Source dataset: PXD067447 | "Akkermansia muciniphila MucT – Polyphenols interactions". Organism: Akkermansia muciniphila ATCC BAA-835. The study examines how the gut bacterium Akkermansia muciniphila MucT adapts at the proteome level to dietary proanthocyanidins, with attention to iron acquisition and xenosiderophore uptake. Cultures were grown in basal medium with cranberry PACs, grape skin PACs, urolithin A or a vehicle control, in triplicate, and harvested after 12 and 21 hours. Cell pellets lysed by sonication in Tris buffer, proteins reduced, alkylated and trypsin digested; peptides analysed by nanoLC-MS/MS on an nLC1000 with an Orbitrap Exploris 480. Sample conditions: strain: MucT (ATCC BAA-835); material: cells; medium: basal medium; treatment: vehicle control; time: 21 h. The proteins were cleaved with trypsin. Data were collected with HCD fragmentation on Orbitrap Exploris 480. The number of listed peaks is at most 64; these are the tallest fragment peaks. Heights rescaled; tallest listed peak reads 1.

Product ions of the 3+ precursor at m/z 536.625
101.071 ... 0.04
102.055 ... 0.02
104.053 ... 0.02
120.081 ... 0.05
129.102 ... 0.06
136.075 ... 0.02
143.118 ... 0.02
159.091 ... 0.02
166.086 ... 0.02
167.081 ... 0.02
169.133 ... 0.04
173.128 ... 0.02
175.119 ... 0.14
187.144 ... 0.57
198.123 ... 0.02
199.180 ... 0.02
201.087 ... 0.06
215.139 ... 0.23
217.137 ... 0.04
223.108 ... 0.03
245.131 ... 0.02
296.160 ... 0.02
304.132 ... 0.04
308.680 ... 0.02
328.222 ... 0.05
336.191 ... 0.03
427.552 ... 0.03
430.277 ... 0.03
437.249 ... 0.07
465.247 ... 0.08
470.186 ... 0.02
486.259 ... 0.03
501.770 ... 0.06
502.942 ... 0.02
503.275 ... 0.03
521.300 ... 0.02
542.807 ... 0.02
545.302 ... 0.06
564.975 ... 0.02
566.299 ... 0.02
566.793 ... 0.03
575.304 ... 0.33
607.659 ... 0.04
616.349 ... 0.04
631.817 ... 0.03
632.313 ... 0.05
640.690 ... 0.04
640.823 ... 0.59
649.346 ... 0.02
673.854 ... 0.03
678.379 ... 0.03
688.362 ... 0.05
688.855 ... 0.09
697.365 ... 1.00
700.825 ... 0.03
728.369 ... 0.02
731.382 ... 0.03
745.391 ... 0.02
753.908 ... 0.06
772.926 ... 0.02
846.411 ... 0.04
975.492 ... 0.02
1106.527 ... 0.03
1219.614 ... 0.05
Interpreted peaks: 175.119 -> y(1) +R | 616.349 -> y(5) | 308.680 -> y(5)^2 | 745.391 -> y(6) +E | 437.249 -> y(7)^2 +K | 501.770 -> y(8)^2 +E | 575.304 -> y(9)^2 +F | 640.823 -> y(10)^2 +M | 427.552 -> y(10)^3 | 697.365 -> y(11)^2 +L | 465.247 -> y(11)^3 | 753.908 -> y(12)^2 +L | 502.942 -> y(12)^3 | 215.139 -> b(2) +TL | 328.222 -> b(3) +L | 728.369 -> y(6)-17 | 566.299 -> y(9)-18^2 | 566.793 -> y(9)-17^2 | 631.817 -> y(10)-18^2 | 632.313 -> y(10)-17^2 | 688.362 -> y(11)-18^2 | 688.855 -> y(11)-17^2 | 975.492 -> b(8)-17 | 187.144 -> a(2) | 217.137 -> internal LM-28 | 245.131 -> internal LM | 102.055 -> imm. E | 104.053 -> imm. M | 120.081 -> imm. F | 503.275 -> y(12)^3+i
Likeliest peptide: TLLMFEKELGRDR - confident
PTMs: none
Elemental formula: C70H118N20O21S
Calculated monoisotopic mass: 1606.8501 Da
Explained intensity: 79%
From protein: AMP-dependent synthetase and ligase (Amuc_1720, B2UMI2)
Residues: 25-37
Neutral mass: 1606.853 Da
Order taken from the database: L9-D12